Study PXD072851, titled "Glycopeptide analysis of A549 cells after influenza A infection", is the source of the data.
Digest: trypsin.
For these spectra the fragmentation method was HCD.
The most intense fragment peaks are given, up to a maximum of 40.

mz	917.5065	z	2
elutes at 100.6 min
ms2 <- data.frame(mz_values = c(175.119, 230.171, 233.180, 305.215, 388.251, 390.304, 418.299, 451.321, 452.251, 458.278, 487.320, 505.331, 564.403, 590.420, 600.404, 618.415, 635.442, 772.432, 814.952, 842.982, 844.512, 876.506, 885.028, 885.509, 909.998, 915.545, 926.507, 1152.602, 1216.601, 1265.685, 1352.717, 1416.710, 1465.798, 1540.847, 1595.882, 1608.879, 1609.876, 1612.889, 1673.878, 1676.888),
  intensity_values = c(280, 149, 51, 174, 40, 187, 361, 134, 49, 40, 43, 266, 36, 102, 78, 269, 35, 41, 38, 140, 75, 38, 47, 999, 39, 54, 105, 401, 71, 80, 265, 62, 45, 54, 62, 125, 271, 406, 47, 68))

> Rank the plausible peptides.
[+304.2071]-ISLPEAM[+15.9949]QLLQDR
Est. probability: 0.99
Other possibilities: n/a

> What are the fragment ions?
175.12: y1 +R, 772.43: y6, 1216.60: y10, 1416.71: y12 +SL, 418.30: b1 +[+304.2071]-I, 505.33: b2 +S, 618.42: b3 +L, 844.51: b5 +PE, 915.55: b6 +A, 926.51: y8-CH4SO, 1152.60: y10-CH4SO, 1265.69: y11-CH4SO, 1352.72: y12-CH4SO, 487.32: b2-H2O, 600.40: b3-H2O, 390.30: a1, 590.42: a3, 885.51: precursor-CH4SO 2+, 305.22: tag ion

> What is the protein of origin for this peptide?
Pre-rRNA-processing protein TSR1 homolog (TSR1, Q2NL82, Homo sapiens), residues 94 to 106.

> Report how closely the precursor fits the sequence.
The theoretical value, m/z 917.5068, yields a relative error of -0.3 ppm.